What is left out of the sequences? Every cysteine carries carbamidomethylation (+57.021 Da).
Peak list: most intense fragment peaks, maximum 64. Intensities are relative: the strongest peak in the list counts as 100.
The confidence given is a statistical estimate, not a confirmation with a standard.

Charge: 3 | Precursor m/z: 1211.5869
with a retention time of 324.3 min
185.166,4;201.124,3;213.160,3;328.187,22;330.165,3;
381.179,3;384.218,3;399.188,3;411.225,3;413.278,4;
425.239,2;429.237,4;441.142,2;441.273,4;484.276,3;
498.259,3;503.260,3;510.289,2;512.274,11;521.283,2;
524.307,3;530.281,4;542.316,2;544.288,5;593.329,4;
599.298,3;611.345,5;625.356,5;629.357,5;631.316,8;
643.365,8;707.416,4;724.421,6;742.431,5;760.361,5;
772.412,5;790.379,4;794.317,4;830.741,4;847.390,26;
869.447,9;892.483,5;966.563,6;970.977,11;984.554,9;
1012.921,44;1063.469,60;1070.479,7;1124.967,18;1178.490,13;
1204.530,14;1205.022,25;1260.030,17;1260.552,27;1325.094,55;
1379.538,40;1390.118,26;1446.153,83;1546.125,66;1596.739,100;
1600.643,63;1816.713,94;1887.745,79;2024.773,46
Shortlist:
1. LVDITSLLELQAAQLHASEGFW(diox)DSESEQQEAR (90%)
Modified residues: dioxidation on W22
Elemental formula: C156H242N42O58
Calculated mass: 3631.7278 Da
Mass error: +3.0 ppm
Share of listed intensity explained: 75%
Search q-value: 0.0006
Measured neutral mass: 3631.739 Da
Order taken from the database: L1-V2, L8-E9, L10-Q11, A12-L15, S18-E19, G20-W22, S24-E25, Q29-R32
Peaks accounted for:
- 185.17: a(2)+
- 201.12: internal SL
- 213.16: b(2)+
- 328.19: b(3)+
- 330.17: internal DIT
- 413.28: a(4)+
- 429.24: internal VDIT
- 441.27: b(4)+
- 484.28: internal LELQ
- 503.26: y(4)+
- 524.31: b(5)-H2O+
- 542.32: b(5)+
- 611.35: b(6)-H2O+
- 629.36: b(6)+
- 631.32: y(5)+
- 724.42: b(7)-H2O+
- 742.43: b(7)+
- 760.36: y(6)+
- 847.39: y(7)+
- 966.56: b(9)-H2O+
- 984.55: b(9)+
- 1012.92: y(17)++
- 1063.47: y(9)+
- 1124.97: y(19)-NH3++
- 1178.49: y(10)+
- 1204.53: y(21)++
- 1205.02: y(21)++ iso1
- 1260.03: y(22)-NH3++
- 1325.09: y(23)++
- 1379.54: y(11)-NH3+
- 1446.15: y(25)++
- 1596.74: y(28)++
- 1600.64: y(13)+
- 1816.71: y(15)+
- 1887.75: y(16)+

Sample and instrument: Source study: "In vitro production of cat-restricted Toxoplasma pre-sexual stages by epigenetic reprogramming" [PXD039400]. Species listed for the study: Homo sapiens and Toxoplasma gondii RH. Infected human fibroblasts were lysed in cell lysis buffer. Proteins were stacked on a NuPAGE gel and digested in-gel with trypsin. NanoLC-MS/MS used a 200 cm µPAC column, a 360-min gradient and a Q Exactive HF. Recorded for this sample: strain: RH AP2XII-1 mAID / AP2XI-2 mAID; material: infected human foreskin fibroblast cells; genotype: AP2XII-1 and AP2XI-2 conditional double knockdown (auxin-inducible degron); treatment: indole-3-acetic acid (AP2 depletion); time: 48 h; medium: DMEM with 10% fetal bovine serum. The proteins had been digested by trypsin. The peptides were measured on Q Exactive HF.